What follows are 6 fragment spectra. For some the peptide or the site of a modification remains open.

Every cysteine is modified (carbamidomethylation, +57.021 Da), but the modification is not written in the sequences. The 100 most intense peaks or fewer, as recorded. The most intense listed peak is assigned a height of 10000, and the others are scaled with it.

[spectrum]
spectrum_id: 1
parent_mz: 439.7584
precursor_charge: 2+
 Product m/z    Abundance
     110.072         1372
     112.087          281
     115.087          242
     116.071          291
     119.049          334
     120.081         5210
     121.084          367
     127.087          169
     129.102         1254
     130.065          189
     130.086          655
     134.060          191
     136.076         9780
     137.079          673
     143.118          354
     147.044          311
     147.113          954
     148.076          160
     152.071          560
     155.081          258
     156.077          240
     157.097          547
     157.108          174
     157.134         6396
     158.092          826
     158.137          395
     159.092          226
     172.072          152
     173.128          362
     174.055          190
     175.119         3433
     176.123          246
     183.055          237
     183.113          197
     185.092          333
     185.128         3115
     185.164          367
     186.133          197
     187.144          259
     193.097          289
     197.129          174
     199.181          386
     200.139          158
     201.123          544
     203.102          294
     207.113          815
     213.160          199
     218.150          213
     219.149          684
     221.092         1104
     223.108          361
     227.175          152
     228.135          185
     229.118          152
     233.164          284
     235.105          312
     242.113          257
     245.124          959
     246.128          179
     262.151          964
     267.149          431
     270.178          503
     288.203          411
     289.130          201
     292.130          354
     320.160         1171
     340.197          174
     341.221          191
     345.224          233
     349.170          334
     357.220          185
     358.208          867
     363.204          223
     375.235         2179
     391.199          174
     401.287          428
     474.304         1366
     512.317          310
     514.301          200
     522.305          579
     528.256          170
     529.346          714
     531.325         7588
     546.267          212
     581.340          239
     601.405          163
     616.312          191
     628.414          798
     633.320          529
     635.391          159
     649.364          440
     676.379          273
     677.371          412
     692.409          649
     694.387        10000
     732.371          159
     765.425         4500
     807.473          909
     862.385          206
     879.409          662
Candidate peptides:
1. LAYGVLSR (99%)
Precursor mass error: +0.1 ppm
Matched intensity: 70%
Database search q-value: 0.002
Order not shown by the fragments: none
Fragment annotation:
| m/z | ion |
|---|---|
| 694.387 | y6 |
| 136.076 | immonium Y |
| 531.325 | y5 |
| 157.134 | a2 |
| 765.425 | y7 |
| 175.119 | y1 |
| 185.128 | b2 |
| 375.235 | y3 |
| 474.304 | y4 |
| 129.102 | int GV-CO |
| 320.160 | int YGV |
| 221.092 | int YG |
| 262.151 | y2 |
| 245.124 | y2-NH3 |
| 358.208 | y3-NH3 |
| 158.092 | y1-NH3 |
| 207.113 | int AY-CO |
| 137.079 | immonium Y+i |
| 157.097 | int GV |
| 201.123 | int LS |
| 158.137 | a2+i |
| 185.164 | int VL-CO |
| 173.128 | int LS-CO |
| 292.130 | int AYG |
| 235.105 | int AY |
| 193.097 | int YG-CO |
| 112.087 | immonium R-NH3 |
| 676.379 | y6-H2O |
| 176.123 | y1+i |
| 514.301 | y5-NH3 |
| 213.160 | int VL |
| 186.133 | b2+i |
| 183.113 | int LS-H2O |
| 357.220 | y3-H2O |
| 246.128 | y2-NH3+i |
| 391.199 | int AYGV |
| 157.108 | y1-H2O |

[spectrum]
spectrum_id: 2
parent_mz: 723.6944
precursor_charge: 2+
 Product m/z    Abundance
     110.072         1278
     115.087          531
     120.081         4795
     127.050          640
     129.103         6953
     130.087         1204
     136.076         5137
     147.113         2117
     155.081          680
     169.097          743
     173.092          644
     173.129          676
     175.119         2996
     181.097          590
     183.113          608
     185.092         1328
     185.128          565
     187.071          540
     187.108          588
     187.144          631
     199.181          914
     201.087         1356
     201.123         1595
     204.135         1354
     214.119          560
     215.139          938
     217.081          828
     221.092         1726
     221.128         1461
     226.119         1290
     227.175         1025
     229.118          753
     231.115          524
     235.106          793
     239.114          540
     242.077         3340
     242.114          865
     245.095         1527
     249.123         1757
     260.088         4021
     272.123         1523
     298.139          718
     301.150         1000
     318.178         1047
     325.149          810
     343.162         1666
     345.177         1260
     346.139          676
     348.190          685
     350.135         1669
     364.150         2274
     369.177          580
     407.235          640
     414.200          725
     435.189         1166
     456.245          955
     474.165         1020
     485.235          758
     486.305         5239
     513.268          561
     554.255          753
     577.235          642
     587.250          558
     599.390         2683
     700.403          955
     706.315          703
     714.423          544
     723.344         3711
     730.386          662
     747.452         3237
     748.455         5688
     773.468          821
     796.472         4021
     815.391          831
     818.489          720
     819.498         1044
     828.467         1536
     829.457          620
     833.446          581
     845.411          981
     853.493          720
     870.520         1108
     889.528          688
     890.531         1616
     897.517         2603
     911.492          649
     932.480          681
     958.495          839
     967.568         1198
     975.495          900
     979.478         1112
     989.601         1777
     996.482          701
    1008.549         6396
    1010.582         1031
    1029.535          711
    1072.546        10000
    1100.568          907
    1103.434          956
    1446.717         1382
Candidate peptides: not identified

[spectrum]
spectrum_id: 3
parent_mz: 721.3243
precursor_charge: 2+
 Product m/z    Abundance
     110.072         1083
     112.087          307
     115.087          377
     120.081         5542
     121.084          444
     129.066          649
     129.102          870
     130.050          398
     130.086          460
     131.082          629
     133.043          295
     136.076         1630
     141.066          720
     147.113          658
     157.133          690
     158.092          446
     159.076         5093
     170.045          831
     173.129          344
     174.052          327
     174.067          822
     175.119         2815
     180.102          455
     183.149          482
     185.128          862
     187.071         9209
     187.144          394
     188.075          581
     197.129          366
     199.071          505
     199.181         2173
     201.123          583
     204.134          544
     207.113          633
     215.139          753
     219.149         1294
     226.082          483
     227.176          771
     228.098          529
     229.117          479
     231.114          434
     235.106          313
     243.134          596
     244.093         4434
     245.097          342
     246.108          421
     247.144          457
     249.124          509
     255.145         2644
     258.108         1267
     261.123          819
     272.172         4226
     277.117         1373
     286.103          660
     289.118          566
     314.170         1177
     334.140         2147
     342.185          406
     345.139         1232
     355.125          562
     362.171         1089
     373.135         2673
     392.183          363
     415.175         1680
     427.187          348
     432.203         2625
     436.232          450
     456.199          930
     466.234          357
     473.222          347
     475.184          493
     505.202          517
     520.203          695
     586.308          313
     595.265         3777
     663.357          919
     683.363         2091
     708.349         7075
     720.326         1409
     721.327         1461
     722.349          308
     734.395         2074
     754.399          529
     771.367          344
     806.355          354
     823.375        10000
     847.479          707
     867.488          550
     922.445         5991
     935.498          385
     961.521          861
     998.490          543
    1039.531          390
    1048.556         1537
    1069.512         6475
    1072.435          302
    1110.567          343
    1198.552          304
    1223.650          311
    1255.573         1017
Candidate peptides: no confident match

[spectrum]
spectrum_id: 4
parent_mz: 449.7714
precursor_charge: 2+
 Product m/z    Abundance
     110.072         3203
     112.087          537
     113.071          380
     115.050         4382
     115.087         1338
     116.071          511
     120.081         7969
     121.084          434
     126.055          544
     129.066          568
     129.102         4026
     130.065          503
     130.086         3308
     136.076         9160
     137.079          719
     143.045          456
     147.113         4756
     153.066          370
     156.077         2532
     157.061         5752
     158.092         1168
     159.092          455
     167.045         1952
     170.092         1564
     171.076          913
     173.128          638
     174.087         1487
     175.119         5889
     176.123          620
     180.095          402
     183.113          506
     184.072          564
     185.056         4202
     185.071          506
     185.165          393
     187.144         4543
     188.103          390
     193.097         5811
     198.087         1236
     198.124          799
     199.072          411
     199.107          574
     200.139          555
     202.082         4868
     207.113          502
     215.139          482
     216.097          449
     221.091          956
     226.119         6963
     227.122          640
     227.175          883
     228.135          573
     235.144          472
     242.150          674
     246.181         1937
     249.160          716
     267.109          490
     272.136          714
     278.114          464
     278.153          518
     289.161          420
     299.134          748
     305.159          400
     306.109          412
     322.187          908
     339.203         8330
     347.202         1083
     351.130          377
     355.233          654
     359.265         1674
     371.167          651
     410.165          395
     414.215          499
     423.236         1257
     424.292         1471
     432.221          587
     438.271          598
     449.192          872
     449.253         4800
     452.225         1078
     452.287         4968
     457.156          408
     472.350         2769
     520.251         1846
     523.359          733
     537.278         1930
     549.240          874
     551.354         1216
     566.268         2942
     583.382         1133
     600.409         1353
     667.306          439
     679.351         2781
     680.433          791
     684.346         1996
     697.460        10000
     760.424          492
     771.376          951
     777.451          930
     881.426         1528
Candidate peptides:
1. SNPQLLVK (95%)
Precursor mass error: -0.1 ppm
Matched intensity: 34%
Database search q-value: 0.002
Order not shown by the fragments: S1-N2
Fragment annotation:
| m/z | ion |
|---|---|
| 697.460 | y6 |
| 339.203 | int PQL |
| 452.287 | int PQLL |
| 202.082 | b2 |
| 147.113 | y1 |
| 185.056 | b2-NH3 |
| 129.102 | y1-H2O |
| 130.086 | y1-NH3 |
| 472.350 | y4 |
| 246.181 | y2 |
| 359.265 | y3 |
| 174.087 | a2 |
| 600.409 | y5 |
| 551.354 | int PQLLV |
| 583.382 | y5-NH3 |
| 680.433 | y6-NH3 |
| 299.134 | b3 |
| 355.233 | int QLL |
| 184.072 | b2-H2O |
| 410.165 | b4-NH3 |

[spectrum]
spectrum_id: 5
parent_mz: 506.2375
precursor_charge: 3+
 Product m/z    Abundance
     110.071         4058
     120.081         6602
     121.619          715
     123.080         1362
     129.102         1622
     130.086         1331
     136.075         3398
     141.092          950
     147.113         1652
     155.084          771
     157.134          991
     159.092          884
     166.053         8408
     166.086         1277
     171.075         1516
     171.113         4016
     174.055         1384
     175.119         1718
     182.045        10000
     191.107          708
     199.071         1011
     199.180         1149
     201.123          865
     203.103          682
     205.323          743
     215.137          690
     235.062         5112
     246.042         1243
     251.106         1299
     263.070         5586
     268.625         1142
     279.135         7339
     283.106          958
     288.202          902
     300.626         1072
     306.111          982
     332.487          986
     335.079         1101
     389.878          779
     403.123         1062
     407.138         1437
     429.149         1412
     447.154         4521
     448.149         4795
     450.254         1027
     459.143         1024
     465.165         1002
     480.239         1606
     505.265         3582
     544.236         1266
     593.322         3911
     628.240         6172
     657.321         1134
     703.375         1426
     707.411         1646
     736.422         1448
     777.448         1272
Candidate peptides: unidentified

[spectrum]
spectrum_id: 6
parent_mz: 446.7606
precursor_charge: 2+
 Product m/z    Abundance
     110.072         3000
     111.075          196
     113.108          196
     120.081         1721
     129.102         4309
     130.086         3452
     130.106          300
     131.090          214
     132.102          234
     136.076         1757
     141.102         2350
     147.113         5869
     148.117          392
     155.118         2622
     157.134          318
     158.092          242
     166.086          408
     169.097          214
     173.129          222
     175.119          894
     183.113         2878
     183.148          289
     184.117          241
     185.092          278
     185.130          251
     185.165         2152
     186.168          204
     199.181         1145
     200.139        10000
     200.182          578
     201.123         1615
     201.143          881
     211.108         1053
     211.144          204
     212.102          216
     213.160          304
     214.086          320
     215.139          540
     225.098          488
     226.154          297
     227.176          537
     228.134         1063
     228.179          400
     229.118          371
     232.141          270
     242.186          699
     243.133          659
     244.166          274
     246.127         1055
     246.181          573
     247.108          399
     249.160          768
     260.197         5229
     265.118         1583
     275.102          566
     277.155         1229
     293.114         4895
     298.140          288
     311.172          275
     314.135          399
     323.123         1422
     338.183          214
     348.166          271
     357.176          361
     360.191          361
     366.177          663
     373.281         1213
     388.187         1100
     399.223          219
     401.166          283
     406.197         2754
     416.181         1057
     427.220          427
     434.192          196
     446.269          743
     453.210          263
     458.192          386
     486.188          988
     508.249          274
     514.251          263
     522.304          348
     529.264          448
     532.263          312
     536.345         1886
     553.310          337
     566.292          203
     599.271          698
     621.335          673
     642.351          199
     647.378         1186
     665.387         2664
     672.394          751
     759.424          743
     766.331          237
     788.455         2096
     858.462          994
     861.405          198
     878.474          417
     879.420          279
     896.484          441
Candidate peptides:
1. NIEYIIK (75%)
Fragment annotation:
| m/z | ion |
|---|---|
| 200.139 | a2 |
| 147.113 | y1 |
| 260.197 | y2 |
| 129.102 | y1-H2O |
| 130.086 | y1-NH3 |
| 406.197 | int IEY |
| 665.387 | y5 |
| 536.345 | y4 |
| 136.076 | immonium Y |
| 373.281 | y3 |
| 647.378 | y5-H2O |
| 388.187 | int IEY-H2O |
| 228.134 | b2 |
| 211.108 | b2-NH3 |
| 201.143 | a2+i |
| 242.186 | y2-H2O |
| 148.117 | y1+i |
| 357.176 | b3 |
| 130.106 | y1-H2O+i |
| 131.090 | y1-NH3+i |

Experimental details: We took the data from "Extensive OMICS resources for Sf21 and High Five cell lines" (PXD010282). Species listed for the study: Spodoptera frugiperda and Trichoplusia ni. Enzyme used for proteolysis: trypsin. Charge deconvolution was applied to those fragments whose charge was readable.